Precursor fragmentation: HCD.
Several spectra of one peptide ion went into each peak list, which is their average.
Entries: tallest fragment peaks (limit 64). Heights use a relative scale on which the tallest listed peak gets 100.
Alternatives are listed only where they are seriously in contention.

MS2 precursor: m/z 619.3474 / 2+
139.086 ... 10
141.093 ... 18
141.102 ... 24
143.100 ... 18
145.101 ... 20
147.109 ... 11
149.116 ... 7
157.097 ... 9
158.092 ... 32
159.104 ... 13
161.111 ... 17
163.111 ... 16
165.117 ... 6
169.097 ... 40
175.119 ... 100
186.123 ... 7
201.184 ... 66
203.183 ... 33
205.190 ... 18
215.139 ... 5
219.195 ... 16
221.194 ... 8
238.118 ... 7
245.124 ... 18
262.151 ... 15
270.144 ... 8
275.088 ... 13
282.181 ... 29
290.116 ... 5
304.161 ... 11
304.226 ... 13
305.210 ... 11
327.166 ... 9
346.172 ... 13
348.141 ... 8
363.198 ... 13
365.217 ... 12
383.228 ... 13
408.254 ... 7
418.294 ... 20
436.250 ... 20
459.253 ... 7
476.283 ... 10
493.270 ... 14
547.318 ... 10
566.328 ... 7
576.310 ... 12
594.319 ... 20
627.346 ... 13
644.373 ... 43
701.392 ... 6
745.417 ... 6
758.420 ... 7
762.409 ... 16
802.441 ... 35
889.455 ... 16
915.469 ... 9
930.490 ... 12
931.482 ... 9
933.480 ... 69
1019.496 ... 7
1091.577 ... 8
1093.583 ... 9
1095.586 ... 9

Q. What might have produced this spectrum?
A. [+304.2054]-MGTPALTSR (99%)

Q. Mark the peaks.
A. y(1) 175.119 | y(6) 644.373 | y(8) 802.441 | y(1)-NH3 158.092 | internal PAL 282.181 | b(3) 594.319 | b(1) 436.250 | y(2)-NH3 245.124 | b(5) 762.409 | y(2) 262.151 | b(2) 493.270 | internal TPAL 383.228 | y(6)-NH3 627.346 | y(3)-NH3 346.172 | y(3) 363.198 | b(3)-H2O 576.310 | whole tag 305.210 | y(4) 476.283 | y(5) 547.318 | internal GTPA 327.166 | internal TPA 270.144 | a(1) 408.254 | a(3) 566.328 | y(4)-NH3 459.253 | y(7) 745.417

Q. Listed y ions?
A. y1, y2, y3, y4, y5, y6, y7 and y8.

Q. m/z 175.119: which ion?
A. m/z: 175.119 | Ion: y(1) | Description: the last residue (R), charge 1+

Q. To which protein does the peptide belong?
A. Serine hydroxymethyltransferase 1, mitochondrial (SHM1, Q9SZJ5), residues 431 to 439; the same sequence is also encoded elsewhere (other genes: 1).

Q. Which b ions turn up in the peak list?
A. b1, b2, b3 and b5.